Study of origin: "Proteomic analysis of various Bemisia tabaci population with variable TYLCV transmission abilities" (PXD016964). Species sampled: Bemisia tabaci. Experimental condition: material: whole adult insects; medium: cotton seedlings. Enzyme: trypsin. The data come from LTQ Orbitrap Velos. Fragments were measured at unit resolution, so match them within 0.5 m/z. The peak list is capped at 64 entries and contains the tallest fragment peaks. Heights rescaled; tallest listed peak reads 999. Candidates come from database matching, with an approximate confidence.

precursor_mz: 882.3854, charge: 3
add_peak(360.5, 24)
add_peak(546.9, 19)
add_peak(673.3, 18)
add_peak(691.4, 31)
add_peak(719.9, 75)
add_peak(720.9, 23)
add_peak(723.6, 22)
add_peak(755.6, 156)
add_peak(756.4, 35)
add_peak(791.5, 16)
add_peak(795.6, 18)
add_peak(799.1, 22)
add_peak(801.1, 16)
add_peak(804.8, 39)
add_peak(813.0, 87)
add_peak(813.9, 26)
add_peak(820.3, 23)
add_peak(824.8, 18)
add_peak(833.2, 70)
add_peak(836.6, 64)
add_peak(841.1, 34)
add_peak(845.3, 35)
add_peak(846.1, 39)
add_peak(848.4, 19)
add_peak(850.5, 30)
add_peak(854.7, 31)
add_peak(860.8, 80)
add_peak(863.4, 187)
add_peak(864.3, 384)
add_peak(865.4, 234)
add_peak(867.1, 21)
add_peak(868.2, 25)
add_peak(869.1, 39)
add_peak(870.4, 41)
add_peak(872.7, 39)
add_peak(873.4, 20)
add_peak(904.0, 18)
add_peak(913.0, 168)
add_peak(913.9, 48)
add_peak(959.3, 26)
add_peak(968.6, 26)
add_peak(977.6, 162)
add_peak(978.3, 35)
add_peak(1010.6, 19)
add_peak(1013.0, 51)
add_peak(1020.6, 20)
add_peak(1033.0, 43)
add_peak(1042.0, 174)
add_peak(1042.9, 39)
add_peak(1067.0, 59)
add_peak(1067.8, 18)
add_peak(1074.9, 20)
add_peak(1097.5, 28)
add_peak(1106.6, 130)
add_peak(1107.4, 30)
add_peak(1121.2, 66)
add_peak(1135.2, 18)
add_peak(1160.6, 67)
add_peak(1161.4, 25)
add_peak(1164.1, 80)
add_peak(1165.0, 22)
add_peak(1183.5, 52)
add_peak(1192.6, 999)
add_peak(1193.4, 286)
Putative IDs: {"FIGDEEEAEDAGAM(ox)QEDLREAFR with an M+1 precursor": "90%"}
PTMs: oxidation on M14; Molecular formula: C110H166N30O44S; Theoretical neutral mass: 2643.1395 Da; Explained intensity: 47%; Backbone bonds with an ion: 9 of 22; Organism: Bemisia tabaci
Identified fragments: y12++ (719.9), y13++ (755.6), y14++ (813.0), b7 (820.3), a8 (863.4), y16++ (913.0), y17++ (977.6), b9 (1020.6), y18++ (1042.0), y19++ (1106.6), y20++ (1164.1), y21++ (1192.6)